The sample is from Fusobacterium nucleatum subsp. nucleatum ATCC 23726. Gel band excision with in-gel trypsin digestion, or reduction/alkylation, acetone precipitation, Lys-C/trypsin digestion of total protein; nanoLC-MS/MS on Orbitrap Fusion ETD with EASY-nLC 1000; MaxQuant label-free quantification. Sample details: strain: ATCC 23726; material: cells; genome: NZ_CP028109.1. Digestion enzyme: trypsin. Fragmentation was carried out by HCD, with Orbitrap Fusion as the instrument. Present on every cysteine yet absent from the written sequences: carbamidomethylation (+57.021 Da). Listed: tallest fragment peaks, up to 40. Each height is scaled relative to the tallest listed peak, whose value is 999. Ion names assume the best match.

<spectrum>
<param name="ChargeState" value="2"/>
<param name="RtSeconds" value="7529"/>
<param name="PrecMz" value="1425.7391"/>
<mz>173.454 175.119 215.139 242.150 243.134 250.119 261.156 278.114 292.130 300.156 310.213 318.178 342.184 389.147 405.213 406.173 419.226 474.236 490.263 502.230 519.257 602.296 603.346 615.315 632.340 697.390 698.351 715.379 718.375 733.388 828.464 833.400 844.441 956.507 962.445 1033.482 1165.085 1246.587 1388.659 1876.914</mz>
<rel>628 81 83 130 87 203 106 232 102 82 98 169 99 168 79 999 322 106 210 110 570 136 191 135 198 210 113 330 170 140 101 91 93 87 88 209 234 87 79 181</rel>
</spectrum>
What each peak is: y2 +NK 261.156; y3 +G 318.178; y4 +T 419.226; y5 +A 490.263; y6 +L 603.346; y7 +D 718.375; y8 +D 833.400; y9 +E 962.445; y10 +A 1033.482; y12 +NV 1246.587; y14 +AA 1388.659; y18 1876.914; b2 +NY 278.114; b3 +Q 406.173; b4 +L 519.257; b5 +L 632.340; b6 +T 733.388; b3-NH3 389.147; b4-NH3 502.230; b5-NH3 615.315; b6-H2O 715.379; b7-H2O 828.464; a2 250.119; LT internal 215.139; QL internal 242.150; YQ internal 292.130; VAE internal 300.156; PMI internal 342.184; YQL internal 405.213
Sequence: NYQLLTLKPMIFAANVAEDDLATGNK (confidence 99%)
PTMs: none | Formula: C127H204N32O40S | Calculated monoisotopic mass: 2849.4633 Da | Share of listed intensity explained: 75% | Bond coverage: 17 of 25 | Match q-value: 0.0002 | Source protein: Ribosome-binding ATPase YchF (ychF, D5RB30) | Location: 193-218 | Observed mass: 2849.464 Da | Residues the ladder does not order: N1-Y2, L7-K8, P9-F12, N15-V16, N25-K26